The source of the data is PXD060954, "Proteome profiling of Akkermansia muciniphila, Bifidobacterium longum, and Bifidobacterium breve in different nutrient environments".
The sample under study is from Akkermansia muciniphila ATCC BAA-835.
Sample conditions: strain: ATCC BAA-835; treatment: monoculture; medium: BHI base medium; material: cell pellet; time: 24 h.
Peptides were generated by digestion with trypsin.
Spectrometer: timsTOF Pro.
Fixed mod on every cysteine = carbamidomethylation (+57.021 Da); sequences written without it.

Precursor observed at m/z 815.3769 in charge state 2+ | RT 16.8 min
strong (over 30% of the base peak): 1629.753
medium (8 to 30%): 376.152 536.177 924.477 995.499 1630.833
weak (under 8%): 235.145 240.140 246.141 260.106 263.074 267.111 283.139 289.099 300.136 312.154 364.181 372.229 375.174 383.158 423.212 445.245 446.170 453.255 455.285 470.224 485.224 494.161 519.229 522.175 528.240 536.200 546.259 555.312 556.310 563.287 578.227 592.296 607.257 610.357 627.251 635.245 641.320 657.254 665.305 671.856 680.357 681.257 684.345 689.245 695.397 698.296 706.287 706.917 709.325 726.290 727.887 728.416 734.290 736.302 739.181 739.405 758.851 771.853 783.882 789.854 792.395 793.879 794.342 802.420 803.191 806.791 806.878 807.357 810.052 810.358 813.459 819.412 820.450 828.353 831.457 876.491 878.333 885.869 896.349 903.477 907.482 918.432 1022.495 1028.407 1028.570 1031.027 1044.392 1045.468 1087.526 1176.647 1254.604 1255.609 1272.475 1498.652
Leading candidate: M[+15.9949]DLCVAGEESYLVK
Est. probability: 0.90
Mods: oxidation on M1 | Chemical formula: C69H112N16O25S2 | Monoisotopic mass: 1628.7426 Da | Protein: Phosphoribosylamine--glycine ligase (purD, B2UN65) | Position in protein: 61-74 | Taxon: Akkermansia muciniphila | Observed mass: 1628.739 Da | Residues the ladder does not order: M1-D2, G7-K14
Matched peaks: 263.074: b2 | 312.154: b3-CH4SO | 376.152: b3 | 536.177: b4 | 607.257: a5 | 635.245: b5 | 684.345: y12^2+ | 706.287: b6 | 806.878: p-NH3^2+ | 828.353: b8-CH4SO | 924.477: y8 | 995.499: y9 | 1254.604: y11 | 1255.609: y11 13C | 1629.753: p